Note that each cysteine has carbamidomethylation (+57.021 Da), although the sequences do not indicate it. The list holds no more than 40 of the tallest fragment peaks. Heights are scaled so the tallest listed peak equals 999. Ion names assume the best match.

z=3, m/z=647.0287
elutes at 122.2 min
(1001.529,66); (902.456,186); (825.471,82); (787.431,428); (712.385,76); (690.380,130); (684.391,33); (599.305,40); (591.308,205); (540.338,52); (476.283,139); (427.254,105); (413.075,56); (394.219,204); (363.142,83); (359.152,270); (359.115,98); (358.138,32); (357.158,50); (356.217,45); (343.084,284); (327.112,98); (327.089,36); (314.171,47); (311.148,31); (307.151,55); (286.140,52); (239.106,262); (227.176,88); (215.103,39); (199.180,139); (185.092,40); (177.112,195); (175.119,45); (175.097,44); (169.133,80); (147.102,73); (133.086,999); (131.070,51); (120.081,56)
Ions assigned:
175.119 y1 +R
476.283 y4 +STL
591.308 y5 +D
690.380 y6 +V
787.431 y7 +P
394.219 y7++
902.456 y8 +D
1001.529 y9 +V
227.176 b2 +LL
356.217 b3 +E
427.254 b4 +A
540.338 b5 +I
825.471 b8 +LDG
199.180 a2
286.140 internal LDG
314.171 internal LEA
Putative peptide: LLEAILDGIVDPVDSTLR - 0.99
Monoisotopic mass: 1938.0674 Da
Source protein: DNA-dependent protein kinase catalytic subunit (PRKDC, P78527)
Position in protein: 1009-1026
Species: Homo sapiens
Measured neutral mass: 1938.064 Da
Peptide ends: one end was not made by the enzyme
Order taken from the database: L6-G8, S15-L17

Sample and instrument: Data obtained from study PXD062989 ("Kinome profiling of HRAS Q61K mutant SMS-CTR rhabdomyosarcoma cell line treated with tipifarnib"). Organism: Homo sapiens. Sample details: strain: SMS-CTR; material: rhabdomyosarcoma cell line; genotype: HRAS Q61K mutant; extract: multiplexed kinase inhibitor bead enrichment. Enzyme: trypsin. Acquisition: HCD on Q Exactive HF.